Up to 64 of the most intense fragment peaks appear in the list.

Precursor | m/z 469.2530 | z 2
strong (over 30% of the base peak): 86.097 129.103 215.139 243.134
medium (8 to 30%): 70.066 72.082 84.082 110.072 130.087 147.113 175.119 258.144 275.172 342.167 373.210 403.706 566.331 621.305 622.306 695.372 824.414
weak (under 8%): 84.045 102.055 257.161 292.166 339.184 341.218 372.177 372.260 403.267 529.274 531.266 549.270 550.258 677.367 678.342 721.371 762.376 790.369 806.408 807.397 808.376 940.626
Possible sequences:
  LEEYKQK - 0.99
Modified residues: none | Error: -0.2 ppm | Explained intensity: 78% | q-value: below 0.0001
Matched peaks:
E-H2O immonium 84.05
K-NH3 immonium 84.08
L/I immonium 86.10
E immonium 102.06
y_1-H2O 129.10
y_1-NH3 130.09
y_1 147.11
a_2 215.14
b_2 243.13
y_2-H2O 257.16
y_2-NH3 258.14
y_2 275.17
int. YK 292.17
y_5-H2O++ 339.18
b_3 372.18
y_3 403.27
y_6-H2O++ 403.71
int. EYKQ 549.27
y_4 566.33
y_5-H2O 677.37
y_5-NH3 678.34
y_5 695.37
y_6-H2O 806.41
y_6-NH3 807.40
y_6 824.41

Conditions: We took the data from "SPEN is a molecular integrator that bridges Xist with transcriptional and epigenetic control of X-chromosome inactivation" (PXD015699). Organism of origin: Mus musculus. Recorded for this sample: material: nuclear extract; extract: GFP-trap immunoprecipitate. Proteolysis: trypsin. Mass spectrometer Q Exactive HF-X, fragmentation HCD.